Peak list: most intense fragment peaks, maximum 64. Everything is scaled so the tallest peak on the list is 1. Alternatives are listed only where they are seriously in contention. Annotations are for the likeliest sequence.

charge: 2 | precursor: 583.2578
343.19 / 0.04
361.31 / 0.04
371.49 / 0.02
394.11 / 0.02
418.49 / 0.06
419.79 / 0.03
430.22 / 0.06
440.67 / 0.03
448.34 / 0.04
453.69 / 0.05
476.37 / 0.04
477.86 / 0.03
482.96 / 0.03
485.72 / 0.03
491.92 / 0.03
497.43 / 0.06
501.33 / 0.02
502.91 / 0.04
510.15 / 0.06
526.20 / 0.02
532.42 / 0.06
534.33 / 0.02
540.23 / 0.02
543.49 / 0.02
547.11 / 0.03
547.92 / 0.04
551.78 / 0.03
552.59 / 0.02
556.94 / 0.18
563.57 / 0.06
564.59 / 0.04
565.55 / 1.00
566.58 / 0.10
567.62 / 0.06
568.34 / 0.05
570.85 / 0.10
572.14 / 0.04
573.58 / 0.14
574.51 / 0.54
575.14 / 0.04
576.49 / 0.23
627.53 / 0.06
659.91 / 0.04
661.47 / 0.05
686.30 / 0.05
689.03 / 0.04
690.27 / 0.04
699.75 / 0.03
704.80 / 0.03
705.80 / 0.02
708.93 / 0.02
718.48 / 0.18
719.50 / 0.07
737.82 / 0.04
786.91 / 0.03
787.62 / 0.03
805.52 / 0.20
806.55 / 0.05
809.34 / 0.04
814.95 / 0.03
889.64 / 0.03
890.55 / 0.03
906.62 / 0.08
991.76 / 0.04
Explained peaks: 418.49 y4, 532.42 y5, 661.47 y6, 718.48 y7, 805.52 y8, 906.62 y9, 448.34 b5, 430.22 b5-H2O, 574.51 precursor-H2O^2+, 719.50 y7 13C, 806.55 y8 13C
Matches:
1. DGSTSGENGSVR	high, 99%
Modifications: none; Precursor mass error: +0.3 ppm; Cleavages seen: 6 of 11

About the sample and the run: organism=Selaginella moellendorffii. Experimental condition: run type: fraction series; material: green tissue; extract: native protein extract, size exclusion chromatography; fraction: SEC fraction 23. The proteins were cleaved with trypsin. The instrument used was Orbitrap Fusion Lumos. Fragments were measured at unit resolution, so match them within 0.5 m/z.